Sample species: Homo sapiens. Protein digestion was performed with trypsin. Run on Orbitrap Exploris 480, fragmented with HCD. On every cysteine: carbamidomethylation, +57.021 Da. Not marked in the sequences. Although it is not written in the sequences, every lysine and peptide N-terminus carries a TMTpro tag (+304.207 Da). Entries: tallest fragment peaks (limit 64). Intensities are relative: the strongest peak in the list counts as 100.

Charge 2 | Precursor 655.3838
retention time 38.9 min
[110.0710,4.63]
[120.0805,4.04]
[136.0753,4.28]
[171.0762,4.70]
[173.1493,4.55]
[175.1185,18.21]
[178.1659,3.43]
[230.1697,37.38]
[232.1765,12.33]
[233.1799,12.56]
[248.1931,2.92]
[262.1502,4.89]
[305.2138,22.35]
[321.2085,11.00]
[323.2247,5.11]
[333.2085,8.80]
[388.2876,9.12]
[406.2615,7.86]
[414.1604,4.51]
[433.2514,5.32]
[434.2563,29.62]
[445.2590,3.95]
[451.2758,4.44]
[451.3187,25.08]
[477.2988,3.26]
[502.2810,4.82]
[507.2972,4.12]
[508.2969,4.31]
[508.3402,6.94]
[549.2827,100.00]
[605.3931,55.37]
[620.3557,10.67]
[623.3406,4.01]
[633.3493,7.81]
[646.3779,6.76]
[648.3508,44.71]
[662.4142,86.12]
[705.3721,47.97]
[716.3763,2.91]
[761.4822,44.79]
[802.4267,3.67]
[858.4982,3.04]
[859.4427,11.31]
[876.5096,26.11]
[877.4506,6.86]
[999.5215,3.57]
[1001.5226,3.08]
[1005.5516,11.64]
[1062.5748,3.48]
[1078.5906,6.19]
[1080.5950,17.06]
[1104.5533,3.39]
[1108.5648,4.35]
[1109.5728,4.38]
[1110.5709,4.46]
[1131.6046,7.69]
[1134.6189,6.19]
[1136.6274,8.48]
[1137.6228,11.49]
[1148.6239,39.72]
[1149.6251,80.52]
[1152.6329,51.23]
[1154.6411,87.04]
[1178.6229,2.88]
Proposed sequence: EDVGPGK
Probability: 0.99
Calculated monoisotopic mass: 1308.7535 Da
Mass error: -0.3 ppm
Intensity explained: 49%
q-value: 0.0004
Protein match: Aldo-keto reductase family 1 member A1 (AKR1A1, P14550)
Order not fixed by the main ion series: none
Identified fragments: y1 451.3187; y2 508.3402; y3 605.3931; y4 662.4142; y5 761.4822; y6 876.5096; b1 434.2563; b2 549.2827; b3 648.3508; b4 705.3721; b5 802.4267; b6 859.4427; y6-H2O 858.4982; a1 406.2615; a3 620.3557; precursor-H2O^2 646.3779; tag ion 305.2138